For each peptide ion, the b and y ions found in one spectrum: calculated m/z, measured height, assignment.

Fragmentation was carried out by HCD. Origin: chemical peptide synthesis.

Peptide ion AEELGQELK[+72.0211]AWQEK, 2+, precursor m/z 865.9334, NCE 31
147.113   0.20 <y1> | 201.087   1.00 <b2> | 276.155   0.17 <y2> | 330.130   0.73 <b3> | 404.214   0.20 <y3>
443.214   0.10 <b4> | 487.769   0.02 <y7^2> | 500.235   0.03 <b5> | 590.293   0.51 <y4> | 616.320   0.04 <y9^2>
628.294   0.12 <b6> | 644.830   0.01 <y10^2> | 661.330   0.63 <y5> | 664.330   0.02 <b11^2> | 757.336   0.15 <b7>
861.446   0.43 <y6> | 870.420   0.05 <b8> | 974.531   0.24 <y7> | 1070.536   0.01 <b9> | 1103.573   0.34 <y8>
1141.573   0.01 <b10> | 1231.632   0.15 <y9> | 1288.653   0.60 <y10> | 1401.737   0.08 <y11> | 1530.780   0.05 <y12>

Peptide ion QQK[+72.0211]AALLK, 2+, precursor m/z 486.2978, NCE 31
147.113   1.00 <y1> | 257.124   0.14 <b2> | 260.197   0.38 <y2> | 358.239   0.16 <y6^2> | 373.281   0.10 <y3>
422.269   0.01 <y7^2> | 444.318   0.26 <y4> | 457.241   0.03 <b3> | 515.355   0.42 <y5> | 528.278   0.03 <b4>
599.315   0.08 <b5> | 712.399   0.03 <b6> | 715.471   0.50 <y6> | 825.483   0.01 <b7> | 843.530   0.05 <y7>

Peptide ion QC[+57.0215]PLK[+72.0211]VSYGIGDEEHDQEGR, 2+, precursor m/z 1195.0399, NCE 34
175.119   0.21 <y1> | 232.140   0.16 <y2> | 489.242   0.65 <y4> | 604.269   0.16 <y5> | 741.327   0.25 <y6>
999.413   0.47 <y8> | 1050.995   0.12 <y18^2> | 1114.440   0.14 <y9> | 1171.461   0.54 <y10> | 1284.545   0.20 <y11>
1341.567   0.60 <y12> | 1591.662   1.00 <y14> | 1690.730   0.50 <y15>

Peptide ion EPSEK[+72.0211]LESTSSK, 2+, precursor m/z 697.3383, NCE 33
147.113   0.66 <y1> | 227.103   0.17 <b2> | 234.145   0.20 <y2> | 321.177   0.27 <y3> | 422.225   0.12 <y4>
509.257   0.66 <y5> | 632.817   0.18 <y11^2> | 638.299   0.85 <y6> | 751.383   1.00 <y7> | 951.499   0.61 <y8>
972.452   0.11 <b8> | 1167.574   0.39 <y10>

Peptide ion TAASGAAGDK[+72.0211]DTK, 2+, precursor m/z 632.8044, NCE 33
147.113   0.23 <y1> | 244.129   0.02 <b3> | 248.160   0.49 <y2> | 363.187   0.08 <y3> | 459.220   0.03 <b6>
563.304   0.34 <y4> | 678.330   0.14 <y5> | 735.352   1.00 <y6>

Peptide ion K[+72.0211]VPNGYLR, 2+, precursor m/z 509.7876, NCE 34
175.119   0.27 <y1> | 288.203   0.02 <y2> | 300.192   0.06 <b2> | 397.245   0.04 <b3> | 511.287   0.06 <b4>
622.331   1.00 <y5>

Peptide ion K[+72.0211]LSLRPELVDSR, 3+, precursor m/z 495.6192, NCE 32
175.119   0.18 <y1> | 201.123   0.10 <b3^2> | 238.627   0.01 <y4^2> | 262.151   0.87 <y2> | 314.207   0.09 <b2>
335.716   0.04 <b5^2> | 377.178   0.05 <y3> | 401.239   0.08 <b3> | 408.217   0.02 <y7^2> | 448.764   0.01 <b7^2>
486.267   0.13 <y8^2> | 514.324   0.01 <b4> | 542.809   0.03 <y9^2> | 586.325   1.00 <y10^2> | 589.330   0.05 <y5>
642.867   0.36 <y11^2> | 670.425   0.01 <b5> | 718.373   0.03 <y6> | 767.477   0.01 <b6> | 815.426   0.06 <y7>
896.520   0.04 <b7> | 1009.604   0.01 <b8>

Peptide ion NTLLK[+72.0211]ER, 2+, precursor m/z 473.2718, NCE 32
175.119   0.20 <y1> | 216.098   0.34 <b2> | 329.182   0.24 <b3> | 365.727   0.03 <y5^2> | 386.216   0.01 <b6^2>
416.250   0.04 <y6^2> | 442.266   0.05 <b4> | 504.278   0.68 <y3> | 617.362   1.00 <y4> | 730.446   0.37 <y5>
831.493   0.17 <y6>

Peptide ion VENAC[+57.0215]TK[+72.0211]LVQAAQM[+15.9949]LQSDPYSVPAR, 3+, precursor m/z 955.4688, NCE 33
172.108   0.06 <y3^2> | 175.119   0.38 <y1> | 229.118   0.16 <b2> | 246.156   0.04 <y2> | 343.161   0.07 <b3>
343.209   0.82 <y3> | 442.277   0.10 <y4> | 529.309   0.10 <y5> | 789.425   1.00 <y7> | 904.452   0.12 <y8>
991.484   0.37 <y9> | 1119.543   0.34 <y10> | 1226.104   0.07 <y21^2> | 1232.627   0.21 <y11> | 1379.662   0.07 <y12>

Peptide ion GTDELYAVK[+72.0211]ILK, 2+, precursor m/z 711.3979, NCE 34
147.113   0.16 <y1> | 159.076   0.10 <b2> | 260.197   0.16 <y2> | 274.103   0.13 <b3> | 373.281   0.18 <y3>
403.146   0.17 <b4> | 516.230   0.06 <b5> | 573.397   0.37 <y4> | 672.465   0.26 <y5> | 679.293   0.02 <b6>
743.503   0.62 <y6> | 750.330   0.02 <b7> | 906.566   1.00 <y7> | 1019.650   0.31 <y8> | 1148.693   0.08 <y9>
1263.719   0.06 <y10>

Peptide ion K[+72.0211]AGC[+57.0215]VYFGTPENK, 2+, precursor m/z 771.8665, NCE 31
147.113   0.10 <y1> | 261.156   0.29 <y2> | 329.182   0.31 <b3> | 390.198   0.05 <y3> | 478.230   0.01 <y8^2>
487.251   1.00 <y4> | 489.213   0.01 <b4> | 588.281   0.02 <b5> | 641.792   0.01 <b11^2> | 645.320   0.31 <y6>
671.808   0.01 <y12^2> | 792.389   0.25 <y7> | 955.434   0.01 <b8> | 955.452   0.35 <y8> | 1054.520   0.17 <y9>
1153.535   0.01 <b10> | 1271.573   0.04 <y11> | 1282.577   0.01 <b11>

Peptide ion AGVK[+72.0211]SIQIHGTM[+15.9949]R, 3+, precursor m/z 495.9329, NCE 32
129.066   0.03 <b2> | 175.119   0.26 <y1> | 212.105   0.03 <y3^2> | 228.134   1.00 <b3> | 258.145   0.07 <b5^2>
309.145   0.02 <y5^2> | 322.154   0.02 <y2> | 365.687   0.02 <y6^2> | 378.716   0.01 <b7^2> | 423.202   0.02 <y3>
428.250   0.03 <b4> | 429.716   0.02 <y7^2> | 435.258   0.01 <b8^2> | 480.223   0.06 <y4> | 515.282   0.03 <b5>
529.774   0.21 <y9^2> | 532.298   0.01 <b10^2> | 617.282   0.08 <y5> | 628.366   0.01 <b6> | 629.832   0.15 <y10^2>
707.877   0.01 <y12^2> | 730.366   0.04 <y6> | 858.425   0.04 <y7> | 869.509   0.01 <b8> | 1058.541   0.02 <y9>

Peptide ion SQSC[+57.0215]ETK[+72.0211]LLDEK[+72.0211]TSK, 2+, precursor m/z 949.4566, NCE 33
147.113   0.15 <y1> | 216.098   0.74 <b2> | 234.145   0.20 <y2> | 303.130   0.23 <b3> | 335.193   0.27 <y3>
535.309   0.33 <y4> | 664.351   0.46 <y5> | 779.378   0.68 <y6> | 892.462   0.94 <y7> | 1005.546   1.00 <y8>
1205.662   0.43 <y9> | 1306.710   0.53 <y10> | 1435.753   0.24 <y11>